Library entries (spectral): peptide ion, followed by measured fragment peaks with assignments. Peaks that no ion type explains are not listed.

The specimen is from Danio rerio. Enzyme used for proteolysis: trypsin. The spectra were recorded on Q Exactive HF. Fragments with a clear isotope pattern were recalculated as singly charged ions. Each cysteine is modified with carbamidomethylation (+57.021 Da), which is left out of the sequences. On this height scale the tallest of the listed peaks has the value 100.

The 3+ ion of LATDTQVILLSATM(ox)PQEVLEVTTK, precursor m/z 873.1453
<peaks>
185.129, 5 b2
185.165, 11 int(VI-CO)
201.125, 4 int(LS)
213.160, 5 int(VI)
217.082, 2 int(TD)
226.119, 4 int(PQ)
228.135, 2 int(QV)
230.116, 2 int(TQ)
349.208, 4 y3
355.159, 4 int(PQE)
448.278, 2 y4
502.250, 2 b5
577.318, 3 y5
630.311, 2 b6
690.402, 3 y6
696.359, 2 y12^2
711.366, 3 b7-H2O
729.378, 7 b7
789.461, 3 y7
842.464, 12 b8
918.522, 5 y8
937.529, 6 b9-H2O
955.552, 15 b9
1046.565, 3 y9
1068.630, 5 b10
1125.605, 2 y10-H2O
1137.655, 2 b11-H2O
1143.627, 100 y10
1309.731, 3 b13-H2O
</peaks>
Certainty: very likely, 90%